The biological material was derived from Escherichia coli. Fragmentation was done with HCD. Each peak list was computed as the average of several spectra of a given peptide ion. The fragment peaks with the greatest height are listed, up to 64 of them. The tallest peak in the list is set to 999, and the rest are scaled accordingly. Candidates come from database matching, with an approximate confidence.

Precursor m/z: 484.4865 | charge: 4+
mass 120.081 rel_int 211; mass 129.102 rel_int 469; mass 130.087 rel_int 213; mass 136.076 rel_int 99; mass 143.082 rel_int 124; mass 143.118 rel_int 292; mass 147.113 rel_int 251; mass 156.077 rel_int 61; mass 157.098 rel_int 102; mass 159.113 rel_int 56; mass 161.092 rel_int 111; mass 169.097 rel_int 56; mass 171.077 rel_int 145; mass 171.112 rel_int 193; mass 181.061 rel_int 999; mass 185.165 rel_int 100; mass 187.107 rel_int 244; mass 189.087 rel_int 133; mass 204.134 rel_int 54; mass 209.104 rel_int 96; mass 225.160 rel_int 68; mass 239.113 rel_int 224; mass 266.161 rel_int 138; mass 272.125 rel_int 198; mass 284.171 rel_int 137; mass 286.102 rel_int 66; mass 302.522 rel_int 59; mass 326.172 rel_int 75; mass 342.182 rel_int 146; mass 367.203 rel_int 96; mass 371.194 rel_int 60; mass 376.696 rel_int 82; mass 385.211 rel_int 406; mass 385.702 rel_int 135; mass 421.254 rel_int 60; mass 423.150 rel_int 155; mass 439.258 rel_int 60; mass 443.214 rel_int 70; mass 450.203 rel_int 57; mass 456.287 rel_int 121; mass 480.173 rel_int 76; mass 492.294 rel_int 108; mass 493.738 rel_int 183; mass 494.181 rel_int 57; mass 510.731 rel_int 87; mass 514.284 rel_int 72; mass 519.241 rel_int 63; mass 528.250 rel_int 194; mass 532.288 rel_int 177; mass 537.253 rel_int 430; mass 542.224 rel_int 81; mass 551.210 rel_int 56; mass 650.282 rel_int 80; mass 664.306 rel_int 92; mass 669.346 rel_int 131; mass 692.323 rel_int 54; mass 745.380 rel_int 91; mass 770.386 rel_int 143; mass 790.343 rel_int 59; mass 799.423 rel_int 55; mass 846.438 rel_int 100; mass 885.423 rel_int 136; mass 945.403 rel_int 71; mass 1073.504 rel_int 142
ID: LGVDVY[Nitro]AVSTDTHFTHK
Chance of being right: 99%
Formula: C85H127N23O29 | Share of listed intensity explained: 66% | Bonds covered: 11 of 16 | Residues whose order the peaks leave open: L1-G2, V3-D4, V5-Y6, A7-V8, F14-T15
Labelled peaks: 147.11 y1 | 284.17 y2 | 532.29 y4 | 669.35 y5 | 770.39 y6 | 385.70 y6(2+) | 885.42 y7 | 443.21 y7(2+) | 493.74 y8(2+) | 1073.50 y9 | 537.25 y9(2+) | 171.11 b2 | 385.21 b4 | 692.32 b6 | 129.10 y1-18 | 130.09 y1-17 | 266.16 y2-18 | 367.20 y3-18 | 514.28 y4-18 | 326.17 y5-18(2+) | 376.70 y6-18(2+) | 528.25 y9-18(2+) | 143.12 a2 | 157.10 GV internal | 159.11 VS-28 internal | 161.09 ST-28 internal | 169.10 VS-18 internal | 171.08 ST-18 internal | 187.11 VS internal | 189.09 ST internal | 239.11 TH internal | 272.13 GVD internal | 371.19 GVDV internal | 423.15 DVY[Nitro] internal | 494.18 DVY[Nitro]A internal | 120.08 immonium F | 136.08 immonium Y